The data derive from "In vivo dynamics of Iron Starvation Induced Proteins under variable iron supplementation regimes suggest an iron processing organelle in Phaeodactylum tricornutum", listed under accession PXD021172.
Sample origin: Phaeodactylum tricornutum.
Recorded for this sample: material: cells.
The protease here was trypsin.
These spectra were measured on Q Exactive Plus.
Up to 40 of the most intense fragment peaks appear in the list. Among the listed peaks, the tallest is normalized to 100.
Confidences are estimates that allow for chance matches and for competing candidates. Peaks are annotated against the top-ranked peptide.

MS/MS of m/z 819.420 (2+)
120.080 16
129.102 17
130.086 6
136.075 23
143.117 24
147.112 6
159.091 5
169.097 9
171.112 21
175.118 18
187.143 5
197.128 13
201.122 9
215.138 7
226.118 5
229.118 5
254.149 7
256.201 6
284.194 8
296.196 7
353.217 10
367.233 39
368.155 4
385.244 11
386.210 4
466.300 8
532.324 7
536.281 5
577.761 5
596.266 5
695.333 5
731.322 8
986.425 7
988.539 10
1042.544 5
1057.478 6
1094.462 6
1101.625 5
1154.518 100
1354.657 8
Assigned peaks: y1+ = 175.12; y7+ = 986.43; y8+ = 1057.48; y9+ = 1154.52; y9++ = 577.76; b2+ = 171.11; b3+ = 284.19; b4+ = 385.24; b4-H2O+ = 367.23; b5-H2O+ = 466.30; a2+ = 143.12; a3+ = 256.20; int(PA) = 169.10; int(IT-CO) = 187.14; int(VP) = 197.13; int(TV) = 201.12; int(IT) = 215.14; imm(F) = 120.08; imm(Y) = 136.08
Match: AVITVPAYFND[Carbamidomethyl]SQR
Probability correct: 0.65
Neutral mass: 1636.825 Da